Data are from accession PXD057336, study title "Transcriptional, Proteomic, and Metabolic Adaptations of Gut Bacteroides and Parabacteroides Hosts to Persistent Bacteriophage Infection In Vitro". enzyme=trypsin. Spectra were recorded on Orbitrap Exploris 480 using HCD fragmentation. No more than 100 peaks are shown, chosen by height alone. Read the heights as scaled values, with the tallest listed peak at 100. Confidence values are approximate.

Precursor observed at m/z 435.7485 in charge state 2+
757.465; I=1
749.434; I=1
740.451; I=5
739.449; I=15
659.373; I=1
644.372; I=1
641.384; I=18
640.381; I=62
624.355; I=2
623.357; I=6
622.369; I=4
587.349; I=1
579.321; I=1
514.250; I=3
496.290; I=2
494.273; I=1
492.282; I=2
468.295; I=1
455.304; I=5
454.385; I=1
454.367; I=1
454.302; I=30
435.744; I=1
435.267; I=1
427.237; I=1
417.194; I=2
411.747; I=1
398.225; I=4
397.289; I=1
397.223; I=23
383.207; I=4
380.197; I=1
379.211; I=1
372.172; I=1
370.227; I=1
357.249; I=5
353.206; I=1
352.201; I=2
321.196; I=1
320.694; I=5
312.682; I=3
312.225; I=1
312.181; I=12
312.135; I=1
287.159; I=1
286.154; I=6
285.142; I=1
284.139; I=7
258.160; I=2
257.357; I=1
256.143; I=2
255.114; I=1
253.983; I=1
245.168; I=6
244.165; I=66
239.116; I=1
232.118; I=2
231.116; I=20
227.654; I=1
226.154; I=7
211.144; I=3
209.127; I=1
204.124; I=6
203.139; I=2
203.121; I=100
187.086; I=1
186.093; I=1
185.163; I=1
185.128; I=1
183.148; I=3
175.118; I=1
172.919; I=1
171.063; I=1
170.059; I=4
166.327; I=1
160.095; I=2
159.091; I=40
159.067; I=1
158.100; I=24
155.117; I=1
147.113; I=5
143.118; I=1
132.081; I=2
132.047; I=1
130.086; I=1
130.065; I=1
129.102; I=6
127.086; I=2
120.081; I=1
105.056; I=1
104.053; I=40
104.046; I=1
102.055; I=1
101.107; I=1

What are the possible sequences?
#1 MVWPIPK (prob. 0.99)

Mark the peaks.
147.11,y1
244.17,y2
357.25,y3
454.30,y4
227.65,y4^2+
640.38,y5
320.69,y5^2+
739.45,y6
370.23,y6^2+
231.12,b2
417.19,b3
514.25,b4
129.10,y1-H2O
130.09,y1-NH3
226.15,y2-H2O
623.36,y5-NH3
312.18,y5-NH3^2+
203.12,a2
427.24,parent-NH3^2+
183.15,internal PI-CO
211.14,internal PI
256.14,internal WP-CO
258.16,internal VW-CO
284.14,internal WP
286.15,internal VW
383.21,internal VWP
397.22,internal WPI
494.27,internal WPIP
496.29,internal VWPI
101.11,immonium K
104.05,immonium M
159.09,immonium W
105.06,immonium M isotope
160.10,immonium W isotope
204.12,a2 isotope
232.12,b2 isotope
245.17,y2 isotope
285.14,internal WP isotope
287.16,internal VW isotope
312.68,y5-NH3^2+ isotope
321.20,y5^2+ isotope
398.23,internal WPI isotope
455.30,y4 isotope
624.36,y5-NH3 isotope
641.38,y5 isotope
740.45,y6 isotope

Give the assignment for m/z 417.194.
m/z 417.194 is labelled b3, which refers to the first 3 residues (MVW), charge 1+.